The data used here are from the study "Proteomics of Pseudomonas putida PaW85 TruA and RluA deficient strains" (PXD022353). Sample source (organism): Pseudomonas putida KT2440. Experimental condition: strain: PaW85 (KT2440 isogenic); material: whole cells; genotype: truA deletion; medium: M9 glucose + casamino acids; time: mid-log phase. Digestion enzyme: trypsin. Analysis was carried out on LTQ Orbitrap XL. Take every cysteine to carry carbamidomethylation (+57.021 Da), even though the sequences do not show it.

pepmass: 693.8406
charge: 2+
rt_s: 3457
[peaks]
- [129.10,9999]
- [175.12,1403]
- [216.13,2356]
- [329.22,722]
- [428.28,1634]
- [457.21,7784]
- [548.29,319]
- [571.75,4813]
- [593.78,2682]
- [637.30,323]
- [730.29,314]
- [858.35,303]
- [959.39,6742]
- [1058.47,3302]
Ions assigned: y5 730.29, y6 858.35, y7 959.39, y8 1058.47, y9++ 593.78, y10++ 637.30, b3 329.22, b4 428.28, y1-H2O 129.10
Likeliest peptide: LSKVTQECMYK - 99%
Modified residues: only the fixed ones
Formula: C59H99N15O19S2
Matched intensity: 61%
Bond coverage: 6 of 10
Source protein: Methionine aminopeptidase (map, Q88MI1)
Organism: Pseudomonas putida
Measured neutral mass: 1385.667 Da